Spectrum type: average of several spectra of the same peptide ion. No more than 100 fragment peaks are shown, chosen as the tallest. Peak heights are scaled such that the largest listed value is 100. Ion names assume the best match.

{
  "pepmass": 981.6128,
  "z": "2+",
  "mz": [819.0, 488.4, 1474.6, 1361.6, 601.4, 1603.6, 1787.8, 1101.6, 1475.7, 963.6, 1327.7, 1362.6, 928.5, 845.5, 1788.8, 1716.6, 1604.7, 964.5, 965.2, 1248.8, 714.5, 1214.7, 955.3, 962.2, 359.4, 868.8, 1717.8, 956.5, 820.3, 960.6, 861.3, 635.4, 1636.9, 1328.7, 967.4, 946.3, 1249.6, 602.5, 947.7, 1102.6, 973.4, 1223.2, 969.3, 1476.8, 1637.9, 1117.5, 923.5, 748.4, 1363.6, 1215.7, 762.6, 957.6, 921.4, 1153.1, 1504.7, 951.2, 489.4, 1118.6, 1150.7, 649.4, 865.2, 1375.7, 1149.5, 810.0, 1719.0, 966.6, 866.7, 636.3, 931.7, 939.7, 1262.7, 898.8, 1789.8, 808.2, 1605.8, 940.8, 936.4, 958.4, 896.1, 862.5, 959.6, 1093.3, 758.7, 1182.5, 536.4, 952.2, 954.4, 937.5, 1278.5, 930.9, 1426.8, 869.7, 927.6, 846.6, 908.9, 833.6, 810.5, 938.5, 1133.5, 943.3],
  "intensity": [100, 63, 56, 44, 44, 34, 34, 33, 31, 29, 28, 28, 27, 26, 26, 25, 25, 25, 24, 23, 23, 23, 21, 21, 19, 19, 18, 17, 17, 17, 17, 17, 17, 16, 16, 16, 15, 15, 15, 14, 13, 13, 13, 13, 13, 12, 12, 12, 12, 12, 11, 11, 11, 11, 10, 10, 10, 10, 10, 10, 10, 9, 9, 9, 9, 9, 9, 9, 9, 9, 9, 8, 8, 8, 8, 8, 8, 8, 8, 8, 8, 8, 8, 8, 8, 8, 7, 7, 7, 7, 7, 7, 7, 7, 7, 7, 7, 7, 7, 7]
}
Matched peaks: 359.4 -> y3 | 488.4 -> y4 | 601.4 -> y5 | 714.5 -> y6 | 845.5 -> y7 | 1101.6 -> y9 | 1214.7 -> y10 | 1327.7 -> y11 | 1426.8 -> y12 | 1636.9 -> y14 | 819.0 -> y14^2 | 868.8 -> y15^2 | 536.4 -> b5 | 635.4 -> b6 | 748.4 -> b7 | 1248.8 -> b11 | 1361.6 -> b12 | 833.6 -> a8 | 489.4 -> y4 13C | 602.5 -> y5 13C | 636.3 -> b6 13C | 846.6 -> y7 13C | 1102.6 -> y9 13C | 1215.7 -> y10 13C | 1328.7 -> y11 13C | 1362.6 -> b12 13C | 1637.9 -> y14 13C
Leading candidate: ILVPLVLLQQMLLELAR, high, 99%
Modifications: none | Molecular formula: C92H164N22O22S

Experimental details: The sample was prepared from Rattus norvegicus. For these spectra the fragmentation method was CID. Low-resolution MS/MS; allow 0.5 m/z on fragment masses.